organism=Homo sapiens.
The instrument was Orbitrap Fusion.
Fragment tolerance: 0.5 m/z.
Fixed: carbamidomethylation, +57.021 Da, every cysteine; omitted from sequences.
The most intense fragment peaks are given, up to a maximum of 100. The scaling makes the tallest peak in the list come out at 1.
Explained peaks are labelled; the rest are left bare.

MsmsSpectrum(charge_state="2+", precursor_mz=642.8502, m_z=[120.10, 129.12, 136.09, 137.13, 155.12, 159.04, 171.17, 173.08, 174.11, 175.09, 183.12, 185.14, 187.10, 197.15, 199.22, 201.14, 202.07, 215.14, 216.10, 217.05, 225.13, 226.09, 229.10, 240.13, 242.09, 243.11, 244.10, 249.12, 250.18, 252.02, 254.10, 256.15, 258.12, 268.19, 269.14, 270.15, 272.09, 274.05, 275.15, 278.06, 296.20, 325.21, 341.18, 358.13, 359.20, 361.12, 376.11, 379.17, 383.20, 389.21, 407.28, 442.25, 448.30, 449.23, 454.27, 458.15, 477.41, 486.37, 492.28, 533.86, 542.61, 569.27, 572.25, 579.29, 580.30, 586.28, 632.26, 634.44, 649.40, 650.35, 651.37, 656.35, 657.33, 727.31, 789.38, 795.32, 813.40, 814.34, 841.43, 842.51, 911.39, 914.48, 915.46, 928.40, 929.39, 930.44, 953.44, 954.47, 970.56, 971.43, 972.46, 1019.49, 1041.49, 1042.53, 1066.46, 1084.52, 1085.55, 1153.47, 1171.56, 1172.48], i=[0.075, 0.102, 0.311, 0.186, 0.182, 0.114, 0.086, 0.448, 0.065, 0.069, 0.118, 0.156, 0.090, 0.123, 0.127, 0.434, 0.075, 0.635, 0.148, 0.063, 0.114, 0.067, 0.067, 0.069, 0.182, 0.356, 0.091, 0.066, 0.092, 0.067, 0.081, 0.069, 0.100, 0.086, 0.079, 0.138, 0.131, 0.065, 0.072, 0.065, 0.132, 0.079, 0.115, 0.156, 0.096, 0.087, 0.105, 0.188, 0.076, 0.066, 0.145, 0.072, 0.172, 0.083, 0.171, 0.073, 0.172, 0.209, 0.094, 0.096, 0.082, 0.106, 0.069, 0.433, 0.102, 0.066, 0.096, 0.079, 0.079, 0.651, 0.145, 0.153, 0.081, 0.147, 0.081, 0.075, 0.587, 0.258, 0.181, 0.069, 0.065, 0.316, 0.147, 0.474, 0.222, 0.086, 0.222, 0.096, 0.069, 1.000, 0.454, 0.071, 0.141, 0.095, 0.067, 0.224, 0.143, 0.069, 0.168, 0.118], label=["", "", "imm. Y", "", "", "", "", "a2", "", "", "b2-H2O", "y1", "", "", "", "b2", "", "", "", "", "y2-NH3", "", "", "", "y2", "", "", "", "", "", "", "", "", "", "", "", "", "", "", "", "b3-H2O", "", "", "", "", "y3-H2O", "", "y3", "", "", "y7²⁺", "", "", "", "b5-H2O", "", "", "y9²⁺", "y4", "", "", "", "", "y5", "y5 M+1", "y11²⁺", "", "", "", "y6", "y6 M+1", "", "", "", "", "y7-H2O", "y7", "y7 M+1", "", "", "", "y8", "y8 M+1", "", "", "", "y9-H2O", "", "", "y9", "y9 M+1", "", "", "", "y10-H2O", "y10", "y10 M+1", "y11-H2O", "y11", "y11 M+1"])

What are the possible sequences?
LSLGTYASLHGR[+10.0083] [0.99]

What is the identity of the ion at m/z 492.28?
The peak at m/z 492.28 belongs to y4, i.e. the last 4 residues (LHGR), charge 1+.